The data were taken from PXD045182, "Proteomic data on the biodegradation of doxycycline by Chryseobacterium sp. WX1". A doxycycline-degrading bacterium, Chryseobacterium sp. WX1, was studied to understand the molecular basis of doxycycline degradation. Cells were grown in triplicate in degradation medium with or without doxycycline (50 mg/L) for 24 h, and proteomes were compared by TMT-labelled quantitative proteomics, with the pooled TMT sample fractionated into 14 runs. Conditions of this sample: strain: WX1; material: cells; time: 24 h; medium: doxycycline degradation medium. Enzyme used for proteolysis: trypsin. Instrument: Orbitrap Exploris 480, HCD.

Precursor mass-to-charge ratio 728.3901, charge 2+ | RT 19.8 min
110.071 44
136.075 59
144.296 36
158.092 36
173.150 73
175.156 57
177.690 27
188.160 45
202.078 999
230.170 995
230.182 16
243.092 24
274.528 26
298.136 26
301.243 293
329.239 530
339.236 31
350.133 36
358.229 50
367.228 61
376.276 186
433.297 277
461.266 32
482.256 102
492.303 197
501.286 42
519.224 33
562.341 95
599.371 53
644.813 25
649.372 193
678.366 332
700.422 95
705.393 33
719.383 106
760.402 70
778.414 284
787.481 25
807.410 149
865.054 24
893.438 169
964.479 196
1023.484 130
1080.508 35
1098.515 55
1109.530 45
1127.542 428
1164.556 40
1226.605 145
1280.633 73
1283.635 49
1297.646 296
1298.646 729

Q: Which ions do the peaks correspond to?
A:
- 376.276: y1
- 433.297: y2
- 562.341: y3
- 649.372: y4
- 778.414: y5
- 893.438: y6
- 964.479: y7
- 1127.542: y8
- 329.239: b1
- 492.303: b2
- 678.366: b4
- 807.410: b5
- 1023.484: b7
- 1080.508: b8
- 760.402: y5-H2O
- 1109.530: y8-H2O
- 301.243: a1
- 719.383: p-H2O^2+
- 350.133: internal YAD
- 136.075: imm. Y
- 230.170: cleaved tag

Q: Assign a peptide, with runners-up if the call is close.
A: [TMT6plex]-VYADESEGK[TMT6plex] (confidence 0.99)

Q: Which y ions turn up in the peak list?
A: y1, y2, y3, y4, y5, y6, y7 and y8.

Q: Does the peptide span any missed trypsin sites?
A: No, none.

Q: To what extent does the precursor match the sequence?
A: Calculation gives m/z 728.3902, hence an error of -0.2 ppm.